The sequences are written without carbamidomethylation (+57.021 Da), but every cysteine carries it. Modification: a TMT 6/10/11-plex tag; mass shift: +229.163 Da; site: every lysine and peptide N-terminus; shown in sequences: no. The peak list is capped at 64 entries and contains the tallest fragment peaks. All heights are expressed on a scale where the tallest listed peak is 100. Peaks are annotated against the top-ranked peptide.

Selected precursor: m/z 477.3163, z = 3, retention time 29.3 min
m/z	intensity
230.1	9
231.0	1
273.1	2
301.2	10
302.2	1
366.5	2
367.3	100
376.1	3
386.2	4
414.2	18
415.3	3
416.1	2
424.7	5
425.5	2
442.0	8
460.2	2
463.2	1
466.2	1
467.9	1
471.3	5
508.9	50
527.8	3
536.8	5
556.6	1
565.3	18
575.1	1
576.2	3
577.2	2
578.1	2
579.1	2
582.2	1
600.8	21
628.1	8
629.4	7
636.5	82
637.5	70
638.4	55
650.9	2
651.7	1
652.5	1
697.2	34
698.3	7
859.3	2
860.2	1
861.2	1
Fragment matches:
376.1  y1 +K
367.3  y2++ +K
424.7  y3++ +D
508.9  y5++ +PA
565.3  y6++ +L
301.2  b1 +A
414.2  b2 +L
697.2  b5 +PAD
527.8  b6++ +K
273.1  a1
386.2  a2
471.3  precursor-H2O+++
415.3  b2 M+1
698.3  b5 M+1
Suggested sequence: ALPADKK
Match confidence: 99%
Molecular formula: C57[13C]12H119N12[15N]3O16 | Monoisotopic mass: 1428.9273 Da | Precursor mass error: -0.1 ppm | Explained intensity: 47% | Cleavages seen: 5 of 6 | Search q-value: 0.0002 | From protein: Protein piccolo (Pclo, Q9QYX7) | Protein positions: 1154-1160 | Protein's organism: Mus musculus | Neutral mass: 1428.927 Da

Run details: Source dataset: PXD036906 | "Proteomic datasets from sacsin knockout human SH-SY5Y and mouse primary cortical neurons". The sample analysed here came from Mus musculus. Proteins were cut into peptides with trypsin. Fragmented using CID. The fragment scans are low resolution (about ±0.5 m/z).